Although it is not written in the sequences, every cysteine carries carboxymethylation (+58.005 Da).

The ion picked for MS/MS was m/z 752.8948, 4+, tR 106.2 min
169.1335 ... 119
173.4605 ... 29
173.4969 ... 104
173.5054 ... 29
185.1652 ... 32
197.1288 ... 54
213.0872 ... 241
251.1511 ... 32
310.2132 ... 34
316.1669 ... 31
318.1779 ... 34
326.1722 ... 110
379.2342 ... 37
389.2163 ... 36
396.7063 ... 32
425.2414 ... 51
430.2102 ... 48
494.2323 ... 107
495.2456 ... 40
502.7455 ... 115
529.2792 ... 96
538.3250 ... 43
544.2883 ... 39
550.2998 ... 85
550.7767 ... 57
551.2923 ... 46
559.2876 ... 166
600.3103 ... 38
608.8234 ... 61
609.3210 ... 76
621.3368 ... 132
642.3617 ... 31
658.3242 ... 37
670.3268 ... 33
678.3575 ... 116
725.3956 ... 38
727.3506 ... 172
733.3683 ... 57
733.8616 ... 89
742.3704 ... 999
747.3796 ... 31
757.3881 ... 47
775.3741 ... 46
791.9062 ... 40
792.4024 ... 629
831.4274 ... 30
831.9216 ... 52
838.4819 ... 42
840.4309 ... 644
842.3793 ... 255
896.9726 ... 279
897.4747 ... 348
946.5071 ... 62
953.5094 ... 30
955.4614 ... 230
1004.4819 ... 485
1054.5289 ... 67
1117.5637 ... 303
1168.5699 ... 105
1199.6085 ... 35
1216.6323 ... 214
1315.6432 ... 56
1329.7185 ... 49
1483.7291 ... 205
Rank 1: HIADLAGNPDLVLPVPAFNVIN[+0.9840]GGSHAGNK, 99%
PTMs: deamidation on N22 | Share of listed intensity explained: 94% | Order not fixed by the main ion series: H1-I2, A3-L5, P9-D10, P16-A17, G24-H26, G28-K30
Fragment ions:
* 169.1335 = internal-PV-CO
* 197.1288 = internal-PV
* 213.0872 = internal-PD
* 251.1511 = b2+
* 310.2132 = internal-VLP
* 316.1669 = internal-PAF
* 318.1779 = y3+
* 326.1722 = internal-PDL
* 389.2163 = y4+
* 396.7063 = b8++
* 425.2414 = internal-PDLV
* 430.2102 = internal-PAFN
* 494.2323 = b10-NH3++
* 495.2456 = y15+++
* 502.7455 = b10++
* 529.2792 = internal-PAFNV
* 538.3250 = internal-PDLVL
* 550.2998 = b5+
* 550.7767 = b11-NH3++
* 559.2876 = b11++
* 600.3103 = b12-NH3++
* 608.8234 = b12++
* 609.3210 = b12++ isotope
* 621.3368 = b6+
* 642.3617 = internal-PAFNVI
* 658.3242 = y13++
* 670.3268 = y7+
* 678.3575 = b7+
* 727.3506 = y8+
* 733.3683 = y15-H2O++
* 733.8616 = y15-NH3++
* 742.3704 = y15++
* 775.3741 = b8-NH3+
* 791.9062 = y16++
* 792.4024 = b8+
* 831.4274 = y17-H2O++
* 831.9216 = y17-NH3++
* 840.4309 = y17++
* 842.3793 = y9+
* 896.9726 = y18++
* 897.4747 = y18++ isotope
* 946.5071 = y19++
* 955.4614 = y10+
* 1004.4819 = b10+
* 1054.5289 = y11+
* 1117.5637 = b11+
* 1168.5699 = y12+
* 1199.6085 = b12-NH3+
* 1216.6323 = b12+
* 1315.6432 = y13+
* 1329.7185 = b13+
* 1483.7291 = y15+

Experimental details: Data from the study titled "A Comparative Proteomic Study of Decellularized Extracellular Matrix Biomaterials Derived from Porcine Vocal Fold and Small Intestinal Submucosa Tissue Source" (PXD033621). Organism of origin: Sus scrofa. Experimental condition: material: vocal fold; treatment: native (not decellularized). The digestion used trypsin. Data were collected on Orbitrap Fusion.